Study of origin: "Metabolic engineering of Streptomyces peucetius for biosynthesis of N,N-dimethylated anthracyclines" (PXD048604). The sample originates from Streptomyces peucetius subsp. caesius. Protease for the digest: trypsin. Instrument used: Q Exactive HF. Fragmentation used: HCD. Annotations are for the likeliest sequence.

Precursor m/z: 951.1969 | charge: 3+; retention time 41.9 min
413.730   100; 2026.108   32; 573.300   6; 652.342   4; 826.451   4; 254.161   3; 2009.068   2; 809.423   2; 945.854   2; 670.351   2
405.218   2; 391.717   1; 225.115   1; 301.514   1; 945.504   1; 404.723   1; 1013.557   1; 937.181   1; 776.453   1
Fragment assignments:
254.161,internal-RP
404.723,y_7-18^2
405.218,y_7-17^2
413.730,y_7^2
573.300,y_5
652.342,internal-PRPTAE
776.453,b_7
809.423,y_7-17
826.451,y_7
945.504,precursor-17^3
1013.557,b_21^2
2009.068,b_21-17
2026.108,b_21
Possible identities:
1. LQLAGHRPLALVGGATGQIGDPRPTAER, probability 0.60
Neutral mass: 2850.569 Da